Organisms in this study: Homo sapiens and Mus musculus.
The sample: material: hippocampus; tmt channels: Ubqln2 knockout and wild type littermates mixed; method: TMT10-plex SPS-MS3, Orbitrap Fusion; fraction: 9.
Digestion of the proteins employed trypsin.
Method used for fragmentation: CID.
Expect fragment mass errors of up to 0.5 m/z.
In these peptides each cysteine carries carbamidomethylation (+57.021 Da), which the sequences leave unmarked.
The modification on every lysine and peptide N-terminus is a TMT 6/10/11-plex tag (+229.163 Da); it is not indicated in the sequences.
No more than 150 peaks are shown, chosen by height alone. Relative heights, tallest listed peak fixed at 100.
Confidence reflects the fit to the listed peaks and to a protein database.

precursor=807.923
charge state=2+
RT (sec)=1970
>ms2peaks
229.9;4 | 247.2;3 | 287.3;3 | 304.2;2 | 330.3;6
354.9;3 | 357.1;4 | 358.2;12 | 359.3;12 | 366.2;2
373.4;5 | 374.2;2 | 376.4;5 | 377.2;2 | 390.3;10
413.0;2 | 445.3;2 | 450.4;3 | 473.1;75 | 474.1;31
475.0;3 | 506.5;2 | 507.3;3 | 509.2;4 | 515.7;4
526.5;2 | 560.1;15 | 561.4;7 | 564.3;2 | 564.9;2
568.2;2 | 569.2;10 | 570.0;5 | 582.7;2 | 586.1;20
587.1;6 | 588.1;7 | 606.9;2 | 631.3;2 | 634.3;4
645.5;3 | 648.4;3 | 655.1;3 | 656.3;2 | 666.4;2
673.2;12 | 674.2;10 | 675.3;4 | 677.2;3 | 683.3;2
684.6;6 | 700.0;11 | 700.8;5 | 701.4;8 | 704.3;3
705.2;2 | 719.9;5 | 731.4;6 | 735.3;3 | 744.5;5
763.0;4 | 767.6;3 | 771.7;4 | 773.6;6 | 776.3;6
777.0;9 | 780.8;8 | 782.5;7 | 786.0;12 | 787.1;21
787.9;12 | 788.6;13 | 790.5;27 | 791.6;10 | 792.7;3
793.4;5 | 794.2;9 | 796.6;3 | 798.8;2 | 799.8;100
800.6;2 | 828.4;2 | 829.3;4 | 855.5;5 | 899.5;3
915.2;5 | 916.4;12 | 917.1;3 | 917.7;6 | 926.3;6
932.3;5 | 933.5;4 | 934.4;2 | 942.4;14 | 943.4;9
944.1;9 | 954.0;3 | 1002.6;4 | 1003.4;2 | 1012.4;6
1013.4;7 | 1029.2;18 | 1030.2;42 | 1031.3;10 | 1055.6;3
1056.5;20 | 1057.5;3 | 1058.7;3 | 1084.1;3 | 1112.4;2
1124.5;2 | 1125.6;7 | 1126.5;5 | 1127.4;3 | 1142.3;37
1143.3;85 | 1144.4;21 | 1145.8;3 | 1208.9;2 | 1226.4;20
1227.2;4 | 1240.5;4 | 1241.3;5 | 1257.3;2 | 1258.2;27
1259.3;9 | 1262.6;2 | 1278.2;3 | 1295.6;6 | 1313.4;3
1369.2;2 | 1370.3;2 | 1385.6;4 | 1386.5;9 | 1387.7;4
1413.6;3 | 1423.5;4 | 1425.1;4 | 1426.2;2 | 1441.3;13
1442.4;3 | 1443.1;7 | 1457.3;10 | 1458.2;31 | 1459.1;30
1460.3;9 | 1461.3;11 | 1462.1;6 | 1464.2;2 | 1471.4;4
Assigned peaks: y3 at 390.3; y5 at 586.1; y6 at 700.0; y7 at 828.4; y8 at 942.4; y10 at 1142.3; b1 at 358.2; b2 at 473.1; b3 at 560.1; b4 at 673.2; b5 at 787.1; b6 at 915.2; b7 at 1029.2; y5-NH3 at 569.2; y10-H2O at 1124.5; b4-H2O at 655.1; b11-NH3 at 1423.5; parent-NH3²⁺ at 799.8; b2 iso1 at 474.1; y5 iso1 at 587.1; y8 iso1 at 943.4
Top candidate: QDSLNQNPVSQR
Estimated confidence: 99%
Next best: -
Modifications: only the fixed ones; Formula: C63[13C]4H112N21[15N]O24; Calculated mass: 1613.8324 Da; Intensity explained: 32%; Backbone bonds with an ion: 8 of 11; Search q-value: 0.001; Measured neutral mass: 1613.831 Da; Order not shown by the fragments: P8-V9, S10-R12